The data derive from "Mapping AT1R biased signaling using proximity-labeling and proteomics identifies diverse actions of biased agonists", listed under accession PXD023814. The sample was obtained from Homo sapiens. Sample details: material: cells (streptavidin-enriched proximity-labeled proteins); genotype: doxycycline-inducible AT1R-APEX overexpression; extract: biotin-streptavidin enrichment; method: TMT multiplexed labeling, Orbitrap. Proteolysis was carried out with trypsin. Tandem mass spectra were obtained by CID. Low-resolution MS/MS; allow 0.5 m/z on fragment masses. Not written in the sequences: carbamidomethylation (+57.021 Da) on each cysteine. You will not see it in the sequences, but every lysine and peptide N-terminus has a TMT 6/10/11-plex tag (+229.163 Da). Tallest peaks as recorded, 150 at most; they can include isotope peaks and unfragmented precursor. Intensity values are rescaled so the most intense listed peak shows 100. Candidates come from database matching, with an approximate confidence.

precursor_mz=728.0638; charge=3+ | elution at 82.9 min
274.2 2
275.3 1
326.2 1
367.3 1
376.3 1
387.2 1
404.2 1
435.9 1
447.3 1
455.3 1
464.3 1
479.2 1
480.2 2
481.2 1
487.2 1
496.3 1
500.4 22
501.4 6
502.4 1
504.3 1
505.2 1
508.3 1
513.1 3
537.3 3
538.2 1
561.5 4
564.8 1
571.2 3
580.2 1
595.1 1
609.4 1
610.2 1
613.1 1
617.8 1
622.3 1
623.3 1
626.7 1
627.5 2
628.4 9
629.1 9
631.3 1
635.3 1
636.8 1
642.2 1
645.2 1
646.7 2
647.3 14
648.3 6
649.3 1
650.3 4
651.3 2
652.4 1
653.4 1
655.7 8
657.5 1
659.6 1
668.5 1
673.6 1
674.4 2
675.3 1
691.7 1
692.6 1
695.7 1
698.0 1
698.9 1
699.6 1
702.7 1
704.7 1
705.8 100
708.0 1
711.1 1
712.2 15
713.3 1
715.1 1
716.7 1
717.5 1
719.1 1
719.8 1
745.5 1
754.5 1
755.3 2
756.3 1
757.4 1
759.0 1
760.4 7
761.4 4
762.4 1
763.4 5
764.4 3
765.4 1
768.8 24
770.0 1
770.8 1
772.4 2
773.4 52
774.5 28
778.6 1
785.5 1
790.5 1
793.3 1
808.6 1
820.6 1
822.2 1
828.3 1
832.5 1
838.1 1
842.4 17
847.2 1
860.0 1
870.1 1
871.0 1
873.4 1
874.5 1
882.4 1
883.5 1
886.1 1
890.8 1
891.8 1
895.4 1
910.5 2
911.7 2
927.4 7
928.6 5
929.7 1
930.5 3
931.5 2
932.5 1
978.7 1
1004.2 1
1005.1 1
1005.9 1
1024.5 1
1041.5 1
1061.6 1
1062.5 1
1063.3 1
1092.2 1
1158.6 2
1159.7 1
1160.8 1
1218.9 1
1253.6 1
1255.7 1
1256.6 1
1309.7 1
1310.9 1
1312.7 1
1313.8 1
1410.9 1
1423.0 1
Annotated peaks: 500.4 (y4), 647.3 (y5 +F), 760.4 (y6 +L), 930.5 (y8 +GI), 628.4 (y11 2+ +PPM), 705.8 (y13 2+ +PG), 674.4 (b4), 773.4 (b5 +V), 927.4 (b7 +PG), 561.5 (b9 2+ +PP), 712.2 (b12 2+ +MGI), 768.8 (b13 2+ +L), 910.5 (b7-NH3), 842.4 (a6 or b14 2+), 501.4 (y4 M+1), 648.3 (y5 M+1), 675.3 (b4 M+1), 761.4 (y6 M+1), 774.5 (b5 M+1), 931.5 (y8 M+1)
Putative IDs:
1. TLDDVPGPPMGILFPEVR (secure)
Precursor error: -0.5 ppm
Backbone bonds with an ion: 8 of 17
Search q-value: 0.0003
Protein's organism: Homo sapiens
Residues whose order the peaks leave open: T1-D4, P6-G7, G11-I12, P15-R18